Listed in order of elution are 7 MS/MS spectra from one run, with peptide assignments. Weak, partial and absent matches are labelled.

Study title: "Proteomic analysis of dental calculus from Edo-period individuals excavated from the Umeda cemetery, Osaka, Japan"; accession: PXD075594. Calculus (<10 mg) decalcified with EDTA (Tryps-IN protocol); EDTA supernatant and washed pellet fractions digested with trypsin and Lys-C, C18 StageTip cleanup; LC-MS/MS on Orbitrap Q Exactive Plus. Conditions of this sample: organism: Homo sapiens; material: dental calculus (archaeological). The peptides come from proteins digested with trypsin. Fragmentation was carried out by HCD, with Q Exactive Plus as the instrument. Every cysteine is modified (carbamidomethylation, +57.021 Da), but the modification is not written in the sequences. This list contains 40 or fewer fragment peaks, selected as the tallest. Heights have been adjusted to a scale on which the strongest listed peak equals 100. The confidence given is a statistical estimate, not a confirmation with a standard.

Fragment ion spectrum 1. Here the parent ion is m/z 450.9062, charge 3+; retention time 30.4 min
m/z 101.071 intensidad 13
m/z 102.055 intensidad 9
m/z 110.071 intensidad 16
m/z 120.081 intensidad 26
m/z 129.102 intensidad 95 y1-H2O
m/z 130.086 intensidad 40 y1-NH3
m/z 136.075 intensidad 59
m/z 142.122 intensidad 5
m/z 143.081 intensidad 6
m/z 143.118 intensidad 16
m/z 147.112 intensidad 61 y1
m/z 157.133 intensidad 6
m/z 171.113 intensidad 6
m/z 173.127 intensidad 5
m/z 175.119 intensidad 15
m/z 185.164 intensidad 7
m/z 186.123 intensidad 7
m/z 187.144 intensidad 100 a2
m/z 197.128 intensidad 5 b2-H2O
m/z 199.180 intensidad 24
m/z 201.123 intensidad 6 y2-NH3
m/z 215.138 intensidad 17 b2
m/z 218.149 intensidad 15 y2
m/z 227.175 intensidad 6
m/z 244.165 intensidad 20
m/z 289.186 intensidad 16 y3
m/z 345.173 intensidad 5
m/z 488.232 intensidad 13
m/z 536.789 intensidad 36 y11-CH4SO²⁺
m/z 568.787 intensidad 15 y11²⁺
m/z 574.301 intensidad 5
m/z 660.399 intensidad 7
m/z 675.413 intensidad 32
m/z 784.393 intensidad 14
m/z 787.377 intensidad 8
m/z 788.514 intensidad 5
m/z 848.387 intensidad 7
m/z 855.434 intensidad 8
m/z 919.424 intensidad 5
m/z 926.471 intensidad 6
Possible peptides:
1) TLSTGLRM[Oxidation]AN[Deamidated]AAK (prob. 0.75)

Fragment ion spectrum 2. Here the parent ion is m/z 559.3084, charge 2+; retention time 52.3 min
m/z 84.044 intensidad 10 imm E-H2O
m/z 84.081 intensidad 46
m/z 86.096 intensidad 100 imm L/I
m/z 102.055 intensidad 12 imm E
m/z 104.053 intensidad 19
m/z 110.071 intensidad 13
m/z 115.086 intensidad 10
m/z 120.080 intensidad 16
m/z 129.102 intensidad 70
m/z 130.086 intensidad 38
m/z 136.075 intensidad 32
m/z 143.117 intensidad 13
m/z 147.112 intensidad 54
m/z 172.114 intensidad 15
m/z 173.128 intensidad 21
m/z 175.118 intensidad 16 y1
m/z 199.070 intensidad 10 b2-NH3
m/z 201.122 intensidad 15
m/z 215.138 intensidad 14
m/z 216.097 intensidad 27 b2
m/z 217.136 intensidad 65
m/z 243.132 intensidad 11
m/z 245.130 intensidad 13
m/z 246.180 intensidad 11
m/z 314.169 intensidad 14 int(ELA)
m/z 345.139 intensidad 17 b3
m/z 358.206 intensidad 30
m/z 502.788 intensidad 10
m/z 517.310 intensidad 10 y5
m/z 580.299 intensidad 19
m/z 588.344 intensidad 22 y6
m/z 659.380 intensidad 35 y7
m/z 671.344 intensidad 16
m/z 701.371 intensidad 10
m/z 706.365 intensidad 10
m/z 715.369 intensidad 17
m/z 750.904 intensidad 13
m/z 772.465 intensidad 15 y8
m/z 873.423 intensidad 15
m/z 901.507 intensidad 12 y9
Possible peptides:
1) TNELAAVTAAR via the M+1 peak (prob. 0.99)
PTMs: none
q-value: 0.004

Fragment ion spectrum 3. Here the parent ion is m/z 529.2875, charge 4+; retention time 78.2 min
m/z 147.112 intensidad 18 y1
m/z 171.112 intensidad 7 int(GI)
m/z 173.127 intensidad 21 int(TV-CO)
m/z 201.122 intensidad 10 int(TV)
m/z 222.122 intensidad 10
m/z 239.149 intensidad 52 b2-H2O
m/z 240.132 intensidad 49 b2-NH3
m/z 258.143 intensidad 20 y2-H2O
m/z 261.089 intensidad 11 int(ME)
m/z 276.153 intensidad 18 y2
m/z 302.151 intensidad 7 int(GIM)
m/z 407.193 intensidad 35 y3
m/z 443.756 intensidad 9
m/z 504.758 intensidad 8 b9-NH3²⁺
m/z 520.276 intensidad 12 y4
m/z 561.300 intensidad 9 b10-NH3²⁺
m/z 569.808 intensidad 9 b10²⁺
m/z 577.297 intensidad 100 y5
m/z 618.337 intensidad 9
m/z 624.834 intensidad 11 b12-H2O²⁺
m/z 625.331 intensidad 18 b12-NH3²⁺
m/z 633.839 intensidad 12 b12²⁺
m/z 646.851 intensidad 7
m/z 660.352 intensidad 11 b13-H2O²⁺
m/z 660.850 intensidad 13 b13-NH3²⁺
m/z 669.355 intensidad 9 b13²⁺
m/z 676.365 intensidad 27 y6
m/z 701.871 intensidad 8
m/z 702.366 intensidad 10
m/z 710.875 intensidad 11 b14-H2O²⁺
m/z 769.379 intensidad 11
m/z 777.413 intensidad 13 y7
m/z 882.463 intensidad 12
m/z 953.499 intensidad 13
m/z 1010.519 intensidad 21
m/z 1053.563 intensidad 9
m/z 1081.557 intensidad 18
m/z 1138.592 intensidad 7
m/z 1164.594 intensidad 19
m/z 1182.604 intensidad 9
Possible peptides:
1) QKPGQ[Deamidated]SRLELAGATVGIMEK (prob. 0.60)
2) Q[Deamidated]KPGQSRLELAGATVGIMEK (prob. 0.25)

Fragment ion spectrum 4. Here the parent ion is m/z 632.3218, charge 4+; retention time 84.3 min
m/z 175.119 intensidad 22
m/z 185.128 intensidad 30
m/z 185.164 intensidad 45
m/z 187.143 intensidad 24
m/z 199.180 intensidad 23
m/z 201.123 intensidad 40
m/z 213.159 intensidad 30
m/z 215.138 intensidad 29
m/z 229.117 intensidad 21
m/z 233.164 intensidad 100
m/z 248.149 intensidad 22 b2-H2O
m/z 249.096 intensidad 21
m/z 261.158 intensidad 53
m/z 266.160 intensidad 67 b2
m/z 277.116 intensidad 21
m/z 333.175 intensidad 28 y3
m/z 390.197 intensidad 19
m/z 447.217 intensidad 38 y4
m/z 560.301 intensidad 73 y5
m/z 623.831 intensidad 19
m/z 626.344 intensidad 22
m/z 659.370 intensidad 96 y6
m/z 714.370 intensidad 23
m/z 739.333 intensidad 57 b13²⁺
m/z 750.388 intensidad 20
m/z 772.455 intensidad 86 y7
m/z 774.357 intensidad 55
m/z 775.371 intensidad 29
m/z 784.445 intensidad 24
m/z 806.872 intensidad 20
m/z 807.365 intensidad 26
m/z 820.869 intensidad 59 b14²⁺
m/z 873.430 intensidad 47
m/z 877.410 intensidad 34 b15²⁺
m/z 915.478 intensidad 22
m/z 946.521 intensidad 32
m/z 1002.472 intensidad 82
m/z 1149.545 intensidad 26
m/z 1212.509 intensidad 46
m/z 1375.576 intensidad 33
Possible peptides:
1) HKPEYTPHVDTGDYIIVINADK via the M+1 peak (prob. 0.90)
PTMs: none
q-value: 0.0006

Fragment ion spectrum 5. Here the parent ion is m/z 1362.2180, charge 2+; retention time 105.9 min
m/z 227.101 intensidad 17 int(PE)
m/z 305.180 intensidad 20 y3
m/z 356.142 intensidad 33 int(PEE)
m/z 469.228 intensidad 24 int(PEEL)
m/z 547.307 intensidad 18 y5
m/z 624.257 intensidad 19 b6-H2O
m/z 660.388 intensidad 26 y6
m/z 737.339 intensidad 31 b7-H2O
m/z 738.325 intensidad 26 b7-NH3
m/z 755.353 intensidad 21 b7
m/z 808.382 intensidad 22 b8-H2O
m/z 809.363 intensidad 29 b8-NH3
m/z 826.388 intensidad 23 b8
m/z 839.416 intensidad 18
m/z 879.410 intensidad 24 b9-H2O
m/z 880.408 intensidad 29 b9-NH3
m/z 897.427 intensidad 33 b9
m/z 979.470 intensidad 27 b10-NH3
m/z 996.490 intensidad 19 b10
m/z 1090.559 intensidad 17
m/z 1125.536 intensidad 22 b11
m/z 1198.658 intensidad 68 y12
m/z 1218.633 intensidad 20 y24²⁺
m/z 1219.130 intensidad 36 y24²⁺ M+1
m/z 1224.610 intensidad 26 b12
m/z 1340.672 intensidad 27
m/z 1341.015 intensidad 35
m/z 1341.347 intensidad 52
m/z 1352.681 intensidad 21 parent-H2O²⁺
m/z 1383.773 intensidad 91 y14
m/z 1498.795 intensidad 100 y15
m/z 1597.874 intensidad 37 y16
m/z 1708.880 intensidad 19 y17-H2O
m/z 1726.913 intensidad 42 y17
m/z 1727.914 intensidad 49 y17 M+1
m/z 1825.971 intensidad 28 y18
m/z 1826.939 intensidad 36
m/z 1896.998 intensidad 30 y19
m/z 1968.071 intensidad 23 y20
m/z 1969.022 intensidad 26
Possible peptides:
1) ANTPEELAAVEVDGKPAGEAILELSAK via the M+1 peak (prob. 0.90)
PTMs: none
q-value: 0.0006

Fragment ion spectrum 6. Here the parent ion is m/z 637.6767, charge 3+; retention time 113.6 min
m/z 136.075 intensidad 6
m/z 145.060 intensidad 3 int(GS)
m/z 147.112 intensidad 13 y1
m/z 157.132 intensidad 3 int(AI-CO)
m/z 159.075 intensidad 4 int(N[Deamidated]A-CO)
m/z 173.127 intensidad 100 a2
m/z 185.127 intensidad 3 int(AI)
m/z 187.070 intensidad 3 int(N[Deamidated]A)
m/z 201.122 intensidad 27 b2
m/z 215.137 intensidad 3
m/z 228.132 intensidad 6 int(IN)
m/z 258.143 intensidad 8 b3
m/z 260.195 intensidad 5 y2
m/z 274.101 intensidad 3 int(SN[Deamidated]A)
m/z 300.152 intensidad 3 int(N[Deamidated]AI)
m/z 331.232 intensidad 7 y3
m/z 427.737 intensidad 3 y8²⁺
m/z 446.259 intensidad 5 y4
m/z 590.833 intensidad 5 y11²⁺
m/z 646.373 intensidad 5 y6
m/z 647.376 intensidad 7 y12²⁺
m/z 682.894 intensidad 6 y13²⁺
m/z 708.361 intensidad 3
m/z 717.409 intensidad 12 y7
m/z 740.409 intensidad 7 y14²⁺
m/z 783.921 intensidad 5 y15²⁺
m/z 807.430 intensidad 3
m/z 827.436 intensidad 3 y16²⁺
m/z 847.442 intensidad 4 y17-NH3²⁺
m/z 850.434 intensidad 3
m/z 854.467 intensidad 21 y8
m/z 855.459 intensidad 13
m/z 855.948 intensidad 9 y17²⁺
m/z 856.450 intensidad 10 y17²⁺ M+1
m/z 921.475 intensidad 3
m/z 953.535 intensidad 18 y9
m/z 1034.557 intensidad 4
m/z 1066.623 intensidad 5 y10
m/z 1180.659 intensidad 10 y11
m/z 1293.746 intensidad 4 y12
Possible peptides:
1) SLGSSN[Deamidated]AINIVHATVDALK (prob. 0.98)
PTMs: deamidation on N6
Precursor mass error: -1.4 ppm
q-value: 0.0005

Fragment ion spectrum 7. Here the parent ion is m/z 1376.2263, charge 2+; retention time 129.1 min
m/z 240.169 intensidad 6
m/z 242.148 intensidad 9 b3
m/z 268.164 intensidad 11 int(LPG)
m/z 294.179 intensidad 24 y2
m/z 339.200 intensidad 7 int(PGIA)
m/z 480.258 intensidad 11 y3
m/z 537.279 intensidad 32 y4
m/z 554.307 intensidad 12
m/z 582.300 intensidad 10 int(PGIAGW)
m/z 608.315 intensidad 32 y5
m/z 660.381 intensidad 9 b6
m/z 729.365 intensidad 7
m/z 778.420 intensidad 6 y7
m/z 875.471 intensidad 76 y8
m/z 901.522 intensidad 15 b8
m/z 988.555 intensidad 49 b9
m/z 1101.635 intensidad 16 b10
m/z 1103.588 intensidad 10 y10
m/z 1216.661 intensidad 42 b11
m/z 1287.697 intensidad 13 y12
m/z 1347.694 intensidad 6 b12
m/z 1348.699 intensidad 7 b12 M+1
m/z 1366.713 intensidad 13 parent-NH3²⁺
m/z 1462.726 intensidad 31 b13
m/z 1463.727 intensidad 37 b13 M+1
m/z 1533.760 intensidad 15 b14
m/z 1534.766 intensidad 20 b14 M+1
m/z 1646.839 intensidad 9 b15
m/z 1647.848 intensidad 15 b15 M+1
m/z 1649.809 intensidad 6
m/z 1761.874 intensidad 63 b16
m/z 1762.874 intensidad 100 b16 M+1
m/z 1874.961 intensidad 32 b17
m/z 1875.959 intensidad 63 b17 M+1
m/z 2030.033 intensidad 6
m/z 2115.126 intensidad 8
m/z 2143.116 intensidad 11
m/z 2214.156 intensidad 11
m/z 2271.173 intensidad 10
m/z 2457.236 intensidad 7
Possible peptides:
1) AAVVYRQLSIDMDALDLPGIAGWFK via the M+2 peak (prob. 0.98)
PTMs: none
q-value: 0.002